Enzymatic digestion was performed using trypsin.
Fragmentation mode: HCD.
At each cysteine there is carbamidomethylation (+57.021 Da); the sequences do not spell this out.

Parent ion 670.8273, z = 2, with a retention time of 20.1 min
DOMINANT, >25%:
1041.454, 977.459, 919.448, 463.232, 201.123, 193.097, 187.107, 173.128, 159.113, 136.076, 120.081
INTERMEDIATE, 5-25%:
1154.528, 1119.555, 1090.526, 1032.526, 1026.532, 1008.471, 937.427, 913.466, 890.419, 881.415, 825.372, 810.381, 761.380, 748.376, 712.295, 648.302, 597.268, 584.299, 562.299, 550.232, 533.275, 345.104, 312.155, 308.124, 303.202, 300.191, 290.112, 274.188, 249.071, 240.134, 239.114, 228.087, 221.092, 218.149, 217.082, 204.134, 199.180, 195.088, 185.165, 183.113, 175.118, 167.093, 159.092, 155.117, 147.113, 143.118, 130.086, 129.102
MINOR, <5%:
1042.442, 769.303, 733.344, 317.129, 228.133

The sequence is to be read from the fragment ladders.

Precursor at m/z 670.8273 and 2+, hence neutral mass 1339.640 Da.

y ladder from the C-terminus, baseline water + proton = 19.018:
y1 147.113: +128.095 = K
y2 204.134: +57.021 = G
y3 303.202: +99.068 = V
y5 597.268: +294.066 = possibly M(+15.99) + M(+15.99)
y6 712.295: +115.027 = D
y7 825.372: +113.077 = L/I
y9 1041.454: +216.082 = possibly D + T, or E + S (order not shown)
y10 1154.528: +113.074 = L/I
How far from the last y ion to MH+? 186.12 = possibly S + V (order not shown)

The b ladder begins at 1.007 (a proton) and is read from the N-terminus:
b2 187.107: +186.100 = possibly S + V (order not shown)
b3 300.191: +113.084 = L/I

So far the sequence reads <gap 186.100>L<gap 216.082>LD<gap 294.066>VGK, with masses in place of the unread parts. Leu and Ile weigh the same, so both are written L.

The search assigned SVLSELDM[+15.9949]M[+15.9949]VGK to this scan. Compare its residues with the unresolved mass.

SV accounts for the 186.100 gap (calc. 186.100).
SE accounts for the 216.082 gap (calc. 216.075).
M[+15.9949]M[+15.9949] accounts for the 294.066 gap (calc. 294.071).
The whole peptide comes to 1339.636 Da, against 1339.640 measured.

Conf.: 99%
Matched peaks:
- a2, 159.113
- b2, 187.107
- y9-CH4SO, 977.459
- y9, 1041.454
- y6, 712.295
- y2, 204.134
- y7-CH4SO, 761.380
- y1-H2O, 129.102
- y7, 825.372
- y6-CH4SO, 648.302
- y1-NH3, 130.086
- y8-CH4SO, 890.419
- y1, 147.113
- b3, 300.191
- y5, 597.268
- y3, 303.202
- y5-CH4SO, 533.275
- y10, 1154.528